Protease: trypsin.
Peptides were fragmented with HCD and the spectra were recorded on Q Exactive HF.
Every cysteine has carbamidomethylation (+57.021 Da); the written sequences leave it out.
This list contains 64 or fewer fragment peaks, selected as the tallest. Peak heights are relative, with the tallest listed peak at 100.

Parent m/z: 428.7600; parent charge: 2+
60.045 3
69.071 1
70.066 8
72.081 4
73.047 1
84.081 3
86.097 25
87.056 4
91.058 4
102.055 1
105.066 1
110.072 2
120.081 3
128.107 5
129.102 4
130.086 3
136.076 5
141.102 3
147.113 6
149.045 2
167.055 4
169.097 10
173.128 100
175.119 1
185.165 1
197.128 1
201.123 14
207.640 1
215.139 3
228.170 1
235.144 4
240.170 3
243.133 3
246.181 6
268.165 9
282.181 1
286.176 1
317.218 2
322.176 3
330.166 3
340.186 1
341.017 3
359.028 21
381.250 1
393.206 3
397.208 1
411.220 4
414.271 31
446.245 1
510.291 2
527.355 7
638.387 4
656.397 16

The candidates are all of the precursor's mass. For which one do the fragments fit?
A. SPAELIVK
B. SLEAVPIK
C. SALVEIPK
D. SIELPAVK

D (SIELPAVK). Ion types: b and y; matched: 2 for A, 5 for B, 1 for C and 9 for D.

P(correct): 0.99
Identified fragments: y1+ 147.11, y2+ 246.18, y3+ 317.22, y4+ 414.27, y4++ 207.64, y5+ 527.36, y6+ 656.40, b2+ 201.12, b3+ 330.17, y1-H2O+ 129.10, y1-NH3+ 130.09, y2-H2O+ 228.17, y6-H2O+ 638.39, a1+ 60.05, a2+ 173.13, int PA-CO 141.10, int PA 169.10, int IE-CO 215.14, int IE 243.13, int PAV 268.17, int LPA 282.18, int ELP-H2O 322.18, int ELP 340.19, int LPAV 381.25, immonium P 70.07, immonium V 72.08, immonium K-NH3 84.08, immonium L/I 86.10, immonium E 102.06